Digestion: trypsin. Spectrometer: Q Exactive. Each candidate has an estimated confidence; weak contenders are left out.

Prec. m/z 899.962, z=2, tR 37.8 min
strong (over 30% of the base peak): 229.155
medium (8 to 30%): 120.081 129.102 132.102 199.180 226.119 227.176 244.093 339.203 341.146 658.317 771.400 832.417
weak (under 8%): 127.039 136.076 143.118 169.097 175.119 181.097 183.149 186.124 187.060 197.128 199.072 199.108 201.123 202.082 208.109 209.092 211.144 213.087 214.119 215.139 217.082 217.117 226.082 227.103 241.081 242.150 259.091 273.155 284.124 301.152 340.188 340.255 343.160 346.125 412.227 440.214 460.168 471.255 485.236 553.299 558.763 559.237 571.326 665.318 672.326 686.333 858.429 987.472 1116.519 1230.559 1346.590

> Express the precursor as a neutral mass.
Neutral mass: 1797.909 Da; formula: (m/z − 1.00728) × 2.

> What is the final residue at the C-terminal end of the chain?
L/I, that is, leucine or isoleucine.

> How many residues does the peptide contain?
A total of 17 residues.

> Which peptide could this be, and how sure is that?
SGGVKNDISEENVLQPL (confident)

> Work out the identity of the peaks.
132.102 [y(1)] | 229.155 [y(2)] | 202.082 [b(3)] | 301.152 [b(4)] | 658.317 [b(7)] | 771.400 [b(8)] | 858.429 [b(9)] | 987.472 [b(10)] | 1116.519 [b(11)] | 558.763 [b(11)^2] | 1230.559 [b(12)] | 665.318 [b(13)^2] | 211.144 [y(2)-18] | 339.203 [y(3)-18] | 340.188 [y(3)-17] | 485.236 [b(10)-18^2] | 273.155 [a(4)] | 214.119 [GGV internal] | 343.160 [NDI internal] | 346.125 [SEE internal] | 460.168 [SEEN internal] | 471.255 [KNDI internal]

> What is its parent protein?
T-complex protein 1 subunit delta (AA0117_g3062, A0A177D7T4, Alternaria alternata), residues 490 to 506.